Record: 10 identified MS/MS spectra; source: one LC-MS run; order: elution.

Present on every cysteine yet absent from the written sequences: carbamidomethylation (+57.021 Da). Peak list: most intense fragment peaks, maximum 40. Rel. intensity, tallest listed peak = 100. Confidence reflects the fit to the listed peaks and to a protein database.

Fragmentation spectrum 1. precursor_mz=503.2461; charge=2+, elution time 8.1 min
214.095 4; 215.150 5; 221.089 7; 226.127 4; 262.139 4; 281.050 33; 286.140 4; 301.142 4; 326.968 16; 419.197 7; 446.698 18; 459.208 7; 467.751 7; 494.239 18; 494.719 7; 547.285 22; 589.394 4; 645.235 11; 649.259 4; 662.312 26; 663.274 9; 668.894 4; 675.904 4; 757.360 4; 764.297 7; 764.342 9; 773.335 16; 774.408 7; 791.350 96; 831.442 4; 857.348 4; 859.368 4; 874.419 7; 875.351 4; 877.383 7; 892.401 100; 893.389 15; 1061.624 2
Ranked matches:
1) ITEDERDK 0.99
Modifications: none | Elemental formula: C40H68N12O18
Annotated peaks:
y2: 262.14
y7++: 446.70
b4: 459.21
p-H2O++: 494.24
y4: 547.29
y5: 662.31
y6-H2O: 773.34
y6: 791.35
b7: 859.37
y7: 892.40

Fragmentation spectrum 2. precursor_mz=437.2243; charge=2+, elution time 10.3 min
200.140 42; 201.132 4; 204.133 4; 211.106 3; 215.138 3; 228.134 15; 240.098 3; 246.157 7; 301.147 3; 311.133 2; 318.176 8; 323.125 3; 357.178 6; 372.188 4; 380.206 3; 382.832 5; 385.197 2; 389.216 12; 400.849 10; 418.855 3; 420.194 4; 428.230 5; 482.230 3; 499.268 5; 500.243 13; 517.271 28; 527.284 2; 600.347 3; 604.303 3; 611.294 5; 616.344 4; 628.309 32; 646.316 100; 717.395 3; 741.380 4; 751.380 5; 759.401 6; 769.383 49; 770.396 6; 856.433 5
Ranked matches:
1) NLEQANGK 0.99
Modifications: none | Elemental formula: C35H60N12O14
Annotated peaks:
a2: 200.14
y2: 204.13
b2-NH3: 211.11
b2: 228.13
y3-NH3: 301.15
y3: 318.18
b3: 357.18
y4-NH3: 372.19
y7++: 380.21
y4: 389.22
y5-NH3: 500.24
y5: 517.27
y6-H2O: 628.31
y6: 646.32
y7-H2O: 741.38
y7: 759.40

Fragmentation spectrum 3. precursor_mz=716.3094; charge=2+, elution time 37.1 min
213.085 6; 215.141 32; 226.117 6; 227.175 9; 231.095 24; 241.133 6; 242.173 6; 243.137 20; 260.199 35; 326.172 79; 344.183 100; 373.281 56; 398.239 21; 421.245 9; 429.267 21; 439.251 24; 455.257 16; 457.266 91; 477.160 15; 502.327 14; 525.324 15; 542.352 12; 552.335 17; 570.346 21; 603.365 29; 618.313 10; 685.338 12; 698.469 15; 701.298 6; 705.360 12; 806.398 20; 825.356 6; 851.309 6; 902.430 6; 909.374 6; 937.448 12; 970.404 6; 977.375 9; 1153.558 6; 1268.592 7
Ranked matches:
1) YDSEMTSYGPPGK 0.99
Modifications: none | Elemental formula: C62H90N14O23S
Annotated peaks:
y7-H2O++: 344.18
y4: 398.24
y5: 455.26
b4-H2O: 477.16
y6: 618.31
y7: 705.36
y8: 806.40
y9: 937.45
b8: 977.38

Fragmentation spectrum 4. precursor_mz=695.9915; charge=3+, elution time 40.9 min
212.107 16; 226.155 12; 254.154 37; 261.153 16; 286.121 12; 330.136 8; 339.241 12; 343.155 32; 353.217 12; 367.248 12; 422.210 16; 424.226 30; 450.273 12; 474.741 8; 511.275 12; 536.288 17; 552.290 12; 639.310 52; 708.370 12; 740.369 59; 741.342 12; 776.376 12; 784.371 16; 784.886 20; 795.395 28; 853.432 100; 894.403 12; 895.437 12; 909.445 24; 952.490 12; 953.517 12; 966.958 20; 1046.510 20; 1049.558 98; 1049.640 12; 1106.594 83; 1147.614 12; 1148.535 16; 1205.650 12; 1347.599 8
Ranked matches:
1) GPGSGYGYSITHNSTAPTYR 0.90
Modifications: none | Elemental formula: C91H132N26O31
Annotated peaks:
b3: 212.11
y3-NH3: 422.21
y4: 536.29
y6: 708.37
y14++: 784.37
y7: 795.40
y8: 909.45
y9: 1046.51

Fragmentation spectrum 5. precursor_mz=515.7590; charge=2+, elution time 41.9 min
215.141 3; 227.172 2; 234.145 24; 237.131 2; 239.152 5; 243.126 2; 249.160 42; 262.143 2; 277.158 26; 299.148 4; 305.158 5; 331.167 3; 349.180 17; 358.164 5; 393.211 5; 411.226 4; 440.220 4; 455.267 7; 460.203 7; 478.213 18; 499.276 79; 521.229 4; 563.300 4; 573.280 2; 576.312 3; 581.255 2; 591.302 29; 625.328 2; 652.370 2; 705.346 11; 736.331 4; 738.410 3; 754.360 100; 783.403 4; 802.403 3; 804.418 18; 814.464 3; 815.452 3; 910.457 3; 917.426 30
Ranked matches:
1) LYYLEDSK 0.99
Modifications: none | Elemental formula: C48H71N9O16
Annotated peaks:
y2: 234.15
a2: 249.16
b2: 277.16
y3-H2O: 331.17
internal LED: 358.16
b3: 440.22
y4-H2O: 460.20
y4: 478.21
internal YLED: 521.23
y5-H2O: 573.28
y5: 591.30
y6: 754.36
y7: 917.43

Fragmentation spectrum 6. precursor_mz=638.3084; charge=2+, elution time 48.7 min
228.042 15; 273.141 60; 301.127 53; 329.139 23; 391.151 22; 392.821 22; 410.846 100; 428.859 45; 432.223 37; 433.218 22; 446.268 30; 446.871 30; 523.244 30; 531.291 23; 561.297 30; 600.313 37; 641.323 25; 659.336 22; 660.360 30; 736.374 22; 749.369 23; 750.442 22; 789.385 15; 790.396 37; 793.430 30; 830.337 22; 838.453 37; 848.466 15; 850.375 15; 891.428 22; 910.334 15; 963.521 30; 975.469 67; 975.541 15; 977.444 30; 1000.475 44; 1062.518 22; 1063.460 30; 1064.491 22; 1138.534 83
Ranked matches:
1) HYWEVDLGEK 0.90
Modifications: none | Elemental formula: C59H82N14O18
Annotated peaks:
b2: 301.13
y4: 446.27
y5: 561.30
y6: 660.36
y7: 789.39
b6: 830.34
y8: 975.47
y9: 1138.53

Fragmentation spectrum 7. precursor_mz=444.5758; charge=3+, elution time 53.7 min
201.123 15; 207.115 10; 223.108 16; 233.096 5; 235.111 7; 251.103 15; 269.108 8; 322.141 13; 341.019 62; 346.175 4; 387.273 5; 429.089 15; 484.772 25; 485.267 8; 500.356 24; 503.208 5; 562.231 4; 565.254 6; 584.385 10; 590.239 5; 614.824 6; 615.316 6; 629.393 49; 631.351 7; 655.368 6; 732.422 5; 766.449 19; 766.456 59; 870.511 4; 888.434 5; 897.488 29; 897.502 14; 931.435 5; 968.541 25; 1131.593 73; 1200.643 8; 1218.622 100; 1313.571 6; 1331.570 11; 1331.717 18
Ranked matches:
1) LSYAMHELVLR 0.99
Modifications: none | Elemental formula: C60H98N16O16S
Annotated peaks:
b2: 201.12
internal SY-CO: 223.11
internal SY: 251.10
internal MH: 269.11
internal SYA: 322.14
b3-H2O: 346.18
y3: 387.27
y8++: 484.77
y4: 500.36
internal YAMH: 503.21
y5: 629.39
y6: 766.46
y7: 897.50
y8: 968.54
y9: 1131.59
y10-H2O: 1200.64
y10: 1218.62
p: 1331.72

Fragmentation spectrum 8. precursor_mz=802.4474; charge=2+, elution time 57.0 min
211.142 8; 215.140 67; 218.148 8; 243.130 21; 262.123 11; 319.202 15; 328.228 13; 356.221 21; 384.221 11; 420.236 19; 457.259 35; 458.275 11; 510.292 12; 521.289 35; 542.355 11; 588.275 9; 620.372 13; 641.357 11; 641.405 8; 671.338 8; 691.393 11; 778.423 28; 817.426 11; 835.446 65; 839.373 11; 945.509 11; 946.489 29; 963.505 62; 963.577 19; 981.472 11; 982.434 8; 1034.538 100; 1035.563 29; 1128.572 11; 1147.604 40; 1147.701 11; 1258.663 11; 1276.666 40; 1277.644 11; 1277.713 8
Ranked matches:
1) TLLELAQGSAVTTATK 0.99
Modifications: none | Elemental formula: C69H122N18O25
Annotated peaks:
b2: 215.14
internal LE: 243.13
y4: 420.24
b4: 457.26
y5: 521.29
y7: 691.39
y8: 778.42
y9-H2O: 817.43
y9: 835.45
y10-H2O: 945.51
y10-NH3: 946.49
y10: 963.51
y11: 1034.54
y13-H2O: 1258.66
y13: 1276.67

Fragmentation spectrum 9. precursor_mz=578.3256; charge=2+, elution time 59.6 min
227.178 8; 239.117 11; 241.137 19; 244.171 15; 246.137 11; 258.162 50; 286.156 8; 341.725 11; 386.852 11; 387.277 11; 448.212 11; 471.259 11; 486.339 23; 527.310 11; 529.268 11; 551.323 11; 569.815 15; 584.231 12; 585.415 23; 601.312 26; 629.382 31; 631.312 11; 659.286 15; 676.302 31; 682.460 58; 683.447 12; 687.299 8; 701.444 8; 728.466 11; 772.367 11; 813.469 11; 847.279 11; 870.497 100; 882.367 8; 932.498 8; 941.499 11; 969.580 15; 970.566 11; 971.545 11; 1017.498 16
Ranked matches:
1) WVGVILDEPK 0.90
Modifications: none | Elemental formula: C55H86N12O15
Annotated peaks:
a2: 258.16
b2: 286.16
p-NH3++: 569.82
y5: 601.31
y7: 813.47
y8: 870.50
y9: 969.58

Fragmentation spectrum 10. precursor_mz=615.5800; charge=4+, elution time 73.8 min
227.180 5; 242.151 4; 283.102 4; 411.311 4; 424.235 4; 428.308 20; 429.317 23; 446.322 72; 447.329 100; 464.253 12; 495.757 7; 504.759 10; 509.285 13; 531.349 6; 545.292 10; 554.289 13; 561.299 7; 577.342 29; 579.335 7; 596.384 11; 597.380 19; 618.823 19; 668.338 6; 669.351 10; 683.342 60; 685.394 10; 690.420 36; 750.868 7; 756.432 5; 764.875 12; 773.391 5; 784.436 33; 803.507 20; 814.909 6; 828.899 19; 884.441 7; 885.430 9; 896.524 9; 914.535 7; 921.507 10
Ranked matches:
1) DRGTLAAVHSVEEYQLLLSMVK 0.99
Modifications: none | Elemental formula: C108H179N29O34S
Annotated peaks:
internal QL: 242.15
y4: 464.25
b10-H2O++: 495.76
b10++: 504.76
b11-H2O++: 545.29
b11++: 554.29
y5: 577.34
b12++: 618.82
b7-NH3: 668.34
b13++: 683.34
y6: 690.42
a8: 756.43
b14++: 764.88
b8: 784.44
y7: 803.51
b15++: 828.90
b16++: 885.43
y8-NH3: 914.54
b9: 921.51

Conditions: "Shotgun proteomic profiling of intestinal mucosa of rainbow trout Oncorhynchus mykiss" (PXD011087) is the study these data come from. Source organism: Oncorhynchus mykiss. Sample details: material: posterior intestinal mucosa; treatment: mock exposure (sterile tryptic soya broth); time: 3 days post exposure; extract: FASP tryptic digest. The peptides result from digestion with trypsin. Which instrument? TripleTOF 5600.